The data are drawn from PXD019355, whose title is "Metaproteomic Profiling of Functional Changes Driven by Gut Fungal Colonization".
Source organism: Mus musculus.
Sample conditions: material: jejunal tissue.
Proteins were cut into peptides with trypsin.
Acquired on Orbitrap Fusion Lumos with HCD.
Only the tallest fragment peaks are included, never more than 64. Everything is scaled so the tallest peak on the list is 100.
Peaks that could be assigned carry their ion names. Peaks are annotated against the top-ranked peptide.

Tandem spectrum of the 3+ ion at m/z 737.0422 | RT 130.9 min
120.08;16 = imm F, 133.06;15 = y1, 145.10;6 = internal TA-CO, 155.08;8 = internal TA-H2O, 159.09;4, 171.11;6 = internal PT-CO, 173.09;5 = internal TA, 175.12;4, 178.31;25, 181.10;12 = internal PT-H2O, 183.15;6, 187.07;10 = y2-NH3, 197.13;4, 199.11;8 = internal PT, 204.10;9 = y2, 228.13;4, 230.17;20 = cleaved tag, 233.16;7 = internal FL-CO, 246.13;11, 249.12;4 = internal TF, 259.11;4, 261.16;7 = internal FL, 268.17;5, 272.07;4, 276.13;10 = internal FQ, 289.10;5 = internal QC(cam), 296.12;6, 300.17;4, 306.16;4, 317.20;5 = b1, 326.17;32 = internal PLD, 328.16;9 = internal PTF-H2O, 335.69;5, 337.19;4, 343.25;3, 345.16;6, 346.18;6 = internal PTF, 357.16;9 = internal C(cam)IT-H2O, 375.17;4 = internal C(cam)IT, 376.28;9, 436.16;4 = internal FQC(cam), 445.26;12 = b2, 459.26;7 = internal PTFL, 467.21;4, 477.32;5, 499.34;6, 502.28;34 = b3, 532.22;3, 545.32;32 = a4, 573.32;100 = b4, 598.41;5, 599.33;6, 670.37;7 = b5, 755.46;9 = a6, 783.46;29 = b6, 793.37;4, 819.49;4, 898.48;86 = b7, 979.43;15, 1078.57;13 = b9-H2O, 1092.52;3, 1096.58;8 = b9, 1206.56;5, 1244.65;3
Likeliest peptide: (tmt)-SQGAPLDPTFLFQC(cam)ITAN, 0.99
PTMs: a TMT 6/10/11-plex tag on the N-terminus and carbamidomethylation on C14
Molecular formula: C96[13C]4H154N23[15N]O30S
Theoretical neutral mass: 2208.1088 Da
Precursor error: -1.8 ppm
Matched intensity: 76%
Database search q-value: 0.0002
Protein: Cytochrome P450 2B10 (Cyp2b10, P12791)
Organism: Mus musculus
Neutral mass: 2208.105 Da
Cleavage: one end was not made by the enzyme
Residues whose order the peaks leave open: P8-T9, F10-T16